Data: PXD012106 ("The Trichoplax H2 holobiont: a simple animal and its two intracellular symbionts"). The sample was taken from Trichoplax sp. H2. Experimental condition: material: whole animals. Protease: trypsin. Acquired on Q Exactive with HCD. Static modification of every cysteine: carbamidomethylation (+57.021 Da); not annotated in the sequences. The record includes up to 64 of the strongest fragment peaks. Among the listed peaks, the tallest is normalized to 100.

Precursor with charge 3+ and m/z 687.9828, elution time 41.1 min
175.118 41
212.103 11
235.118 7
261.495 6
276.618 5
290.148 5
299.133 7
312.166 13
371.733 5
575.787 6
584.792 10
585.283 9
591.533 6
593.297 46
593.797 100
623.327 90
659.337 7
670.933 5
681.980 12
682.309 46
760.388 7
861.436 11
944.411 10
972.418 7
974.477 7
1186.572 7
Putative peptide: NDEDRDVQTQTHPHVDR
Match confidence: probable
Modifications: none; Neutral mass: 2060.927 Da; Stretches of unproven order: N1-D6, V7-Q8, T9-Q10, P13-V15
Identified fragments: 175.118 y1, 235.118 internal-HP, 290.148 y2, 312.166 y5++, 623.327 y5, 659.337 y11++, 681.980 precursor-H2O+++, 682.309 precursor-NH3+++, 760.388 y6, 861.436 y7, 944.411 b16++, 972.418 b8